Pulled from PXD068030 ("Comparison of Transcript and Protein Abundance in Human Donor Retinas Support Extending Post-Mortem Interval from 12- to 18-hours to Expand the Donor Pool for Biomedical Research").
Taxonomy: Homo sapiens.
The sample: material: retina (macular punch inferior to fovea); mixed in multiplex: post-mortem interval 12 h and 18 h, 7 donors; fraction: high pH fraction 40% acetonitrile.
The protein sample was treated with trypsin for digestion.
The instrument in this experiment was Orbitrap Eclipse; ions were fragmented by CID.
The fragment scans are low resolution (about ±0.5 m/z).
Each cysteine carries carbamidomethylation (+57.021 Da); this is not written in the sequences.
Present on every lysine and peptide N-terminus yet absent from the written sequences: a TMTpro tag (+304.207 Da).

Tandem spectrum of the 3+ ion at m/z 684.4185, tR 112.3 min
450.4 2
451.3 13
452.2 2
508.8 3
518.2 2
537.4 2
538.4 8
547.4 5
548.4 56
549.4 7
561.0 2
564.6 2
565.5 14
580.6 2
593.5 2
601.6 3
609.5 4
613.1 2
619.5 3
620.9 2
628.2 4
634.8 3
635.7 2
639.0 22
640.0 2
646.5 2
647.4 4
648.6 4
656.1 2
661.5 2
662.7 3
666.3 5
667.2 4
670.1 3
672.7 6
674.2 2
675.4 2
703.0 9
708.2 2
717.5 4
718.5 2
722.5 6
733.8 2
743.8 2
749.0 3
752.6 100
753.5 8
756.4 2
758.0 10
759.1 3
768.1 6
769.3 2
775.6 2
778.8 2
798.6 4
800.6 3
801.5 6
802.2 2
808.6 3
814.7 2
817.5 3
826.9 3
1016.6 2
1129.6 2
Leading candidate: ALLDIADLFQVPK
Confidence: high
Molecular formula: C84[13C]14H161N17[15N]4O25 | Backbone bonds with an ion: 7 of 12 | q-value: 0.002 | Protein: Carnitine O-palmitoyltransferase 1, muscle isoform (CPT1B, Q92523) | Protein positions: 757-769 | Measured neutral mass: 2050.234 Da | Stretches of unproven order: A1-D4, I5-D7
Matched peaks: 451.3 (y1); 452.2 (y1 isotope); 548.4 (y2); 549.4 (y2 isotope); 565.5 (b8 2+); 639.0 (b9 2+); 647.4 (y3); 703.0 (b10 2+); 717.5 (b4); 718.5 (b4 isotope); 752.6 (b11 2+); 1016.6 (b7)